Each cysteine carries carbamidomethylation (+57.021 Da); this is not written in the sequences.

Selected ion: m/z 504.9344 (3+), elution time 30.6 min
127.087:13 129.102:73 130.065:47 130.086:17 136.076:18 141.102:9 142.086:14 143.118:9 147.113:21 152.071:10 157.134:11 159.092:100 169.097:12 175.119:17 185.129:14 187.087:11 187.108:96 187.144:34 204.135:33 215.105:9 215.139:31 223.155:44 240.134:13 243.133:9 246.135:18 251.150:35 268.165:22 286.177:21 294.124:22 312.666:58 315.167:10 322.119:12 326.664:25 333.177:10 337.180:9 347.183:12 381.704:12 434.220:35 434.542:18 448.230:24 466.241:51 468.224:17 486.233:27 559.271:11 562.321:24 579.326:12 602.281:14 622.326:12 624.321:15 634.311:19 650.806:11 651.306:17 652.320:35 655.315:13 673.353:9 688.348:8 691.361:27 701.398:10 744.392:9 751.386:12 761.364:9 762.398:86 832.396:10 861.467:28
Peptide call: HINTWVAEKTEGK
Chance of being right: 0.99
Modified residues: none; Calculated mass: 1511.7732 Da; Explained intensity: 60%; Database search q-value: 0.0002; From protein: Serpin B6 (SERPINB6, P35237); Position in protein: 133-145; Taxon: Homo sapiens; Measured neutral mass: 1511.781 Da
Assigned peaks:
127.087 13 unknown
129.102 73 y1-H2O
130.065 47 unknown
130.086 17 y1-NH3
136.076 18 unknown
141.102 9 unknown
142.086 14 unknown
143.118 9 unknown
147.113 21 y1
152.071 10 unknown
157.134 11 unknown
159.092 100 W immonium
169.097 12 unknown
175.119 17 unknown
185.129 14 unknown
187.087 11 unknown
187.108 96 y2-NH3
187.144 34 unknown
204.135 33 y2
215.105 9 unknown
215.139 31 unknown
223.155 44 a2
240.134 13 unknown
243.133 9 unknown
246.135 18 unknown
251.150 35 b2
268.165 22 unknown
286.177 21 unknown
294.124 22 unknown
312.666 58 unknown
315.167 10 y3-H2O
322.119 12 unknown
326.664 25 b5++
333.177 10 y3
337.180 9 y6-H2O++
347.183 12 b3-H2O
381.704 12 y7++
434.220 35 y4
434.542 18 unknown
448.230 24 b4-H2O
466.241 51 b4
468.224 17 unknown
486.233 27 int. WVAE
559.271 11 unknown
562.321 24 y5
579.326 12 unknown
602.281 14 unknown
622.326 12 unknown
624.321 15 a5
634.311 19 b5-H2O
650.806 11 unknown
651.306 17 unknown
652.320 35 b5
655.315 13 unknown
673.353 9 y6-H2O
688.348 8 unknown
691.361 27 y6
701.398 10 unknown
744.392 9 y7-H2O
751.386 12 b6
761.364 9 unknown
762.398 86 y7
832.396 10 unknown
861.467 28 y8

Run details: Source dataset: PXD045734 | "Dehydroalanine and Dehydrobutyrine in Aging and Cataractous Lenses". The sample derives from Homo sapiens. Conditions of this sample: material: lens fiber cells; extract: urea-insoluble fraction; lens region: cortex. The protease here was trypsin. Fragmentation was carried out by HCD, with Q Exactive as the instrument.